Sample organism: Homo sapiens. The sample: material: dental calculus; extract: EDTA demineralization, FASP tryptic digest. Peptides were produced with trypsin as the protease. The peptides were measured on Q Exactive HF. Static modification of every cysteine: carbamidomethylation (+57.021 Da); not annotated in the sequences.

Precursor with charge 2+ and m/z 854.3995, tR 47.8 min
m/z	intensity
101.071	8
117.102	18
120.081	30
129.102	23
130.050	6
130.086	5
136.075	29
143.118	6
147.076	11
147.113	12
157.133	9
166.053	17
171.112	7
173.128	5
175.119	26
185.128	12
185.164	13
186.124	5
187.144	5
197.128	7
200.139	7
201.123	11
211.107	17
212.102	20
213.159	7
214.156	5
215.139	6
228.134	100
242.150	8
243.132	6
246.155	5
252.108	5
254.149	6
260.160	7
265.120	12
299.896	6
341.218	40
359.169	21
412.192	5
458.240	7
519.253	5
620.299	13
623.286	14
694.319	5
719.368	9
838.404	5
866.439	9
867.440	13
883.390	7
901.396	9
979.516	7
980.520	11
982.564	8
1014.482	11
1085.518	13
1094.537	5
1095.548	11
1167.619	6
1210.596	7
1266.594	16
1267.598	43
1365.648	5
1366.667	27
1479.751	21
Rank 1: GGHFCGATLIAPNFVM[Oxidation]
Confidence in the match: fairly high, 90%
Modifications: oxidation on M16; Formula: C76H114N20O21S2; Mass error: -3.8 ppm; Intensity explained: 17%; Cleavages seen: 7 of 15; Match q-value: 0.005; Source protein: Neutrophil elastase (ELANE, P08246); Location: 51-66; Protein's organism: Homo sapiens; Precursor neutral mass: 1706.784 Da; Specificity: one end was not made by the enzyme; Order not fixed by the main ion series: G1-H3, F4-L9, P12-N13
Labelled peaks: 120.08 is imm(F); 166.05 is y1; 201.12 is y2-CH4SO; 252.11 is b3; 265.12 is y2; 412.19 is y3; 623.29 is y5; 694.32 is y6; 883.39 is b9-H2O; 901.40 is b9; 1014.48 is b10; 1085.52 is b11